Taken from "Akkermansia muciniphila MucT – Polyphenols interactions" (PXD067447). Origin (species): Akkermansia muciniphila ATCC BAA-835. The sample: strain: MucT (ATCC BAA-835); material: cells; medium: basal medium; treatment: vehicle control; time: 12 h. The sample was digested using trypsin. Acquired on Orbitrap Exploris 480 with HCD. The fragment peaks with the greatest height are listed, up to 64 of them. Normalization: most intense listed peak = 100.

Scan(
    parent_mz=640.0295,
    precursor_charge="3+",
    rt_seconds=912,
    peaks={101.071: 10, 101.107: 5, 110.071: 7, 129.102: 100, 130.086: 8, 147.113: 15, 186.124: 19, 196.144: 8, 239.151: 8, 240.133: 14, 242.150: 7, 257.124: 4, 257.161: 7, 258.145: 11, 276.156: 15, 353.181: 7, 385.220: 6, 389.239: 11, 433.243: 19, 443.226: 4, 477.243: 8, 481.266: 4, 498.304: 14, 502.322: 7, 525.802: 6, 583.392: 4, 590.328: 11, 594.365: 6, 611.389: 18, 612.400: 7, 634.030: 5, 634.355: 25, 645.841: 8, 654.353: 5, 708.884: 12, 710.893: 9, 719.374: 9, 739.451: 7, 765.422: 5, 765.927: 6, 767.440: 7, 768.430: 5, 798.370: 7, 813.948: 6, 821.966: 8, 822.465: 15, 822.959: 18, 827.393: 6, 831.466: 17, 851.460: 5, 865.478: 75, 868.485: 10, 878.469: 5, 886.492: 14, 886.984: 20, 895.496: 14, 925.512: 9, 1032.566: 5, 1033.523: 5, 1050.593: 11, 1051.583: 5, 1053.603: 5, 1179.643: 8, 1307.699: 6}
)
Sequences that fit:
#1 KQQLIQEGKPEHLLEK (very high)
Modified residues: none
Theoretical neutral mass: 1917.0684 Da
Error: -0.9 ppm
Explained intensity: 91%
Bonds covered: 14 of 15
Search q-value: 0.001
Protein match: Elongation factor Ts (tsf, B2UPX5)
Organism: Akkermansia muciniphila
Fragment annotation:
y1+ +K: 147.113
y2+ +E: 276.156
y3+ +L: 389.239
y4+ +L: 502.322
y6+ +EH: 768.430
y7+ +P: 865.478
y7++: 433.243
y9+ +GK: 1050.593
y9++: 525.802
y10+ +E: 1179.643
y10++: 590.328
y11+ +Q: 1307.699
y11++: 654.353
y12++ +I: 710.893
y13++ +L: 767.440
y14++ +Q: 831.466
y15++ +Q: 895.496
b2+ +KQ: 257.161
b3+ +Q: 385.220
b4+ +L: 498.304
b5+ +I: 611.389
b6+ +Q: 739.451
b7+ +E: 868.485
b8+ +G: 925.512
b9+ +K: 1053.603
b12++ +PEH: 708.884
b13++ +L: 765.422
b14++ +L: 821.966
b15++ +E: 886.492
y1-H2O+: 129.102
y1-NH3+: 130.086
y2-H2O+: 258.145
y11-NH3++: 645.841
y14-H2O++: 822.465
y14-NH3++: 822.959
y15-NH3++: 886.984
b2-H2O+: 239.151
b2-NH3+: 240.133
b5-NH3+: 594.365
b7-NH3+: 851.460
a1+: 101.107
a5+: 583.392
p-H2O+++: 634.030
p-NH3+++: 634.355
int GK: 186.124
int QL: 242.150
int QQ: 257.124
int QEGK: 443.226
int PEHL: 477.243
int PEHLLE: 719.374
imm Q: 101.071
imm H: 110.071
b13++ isotope: 765.927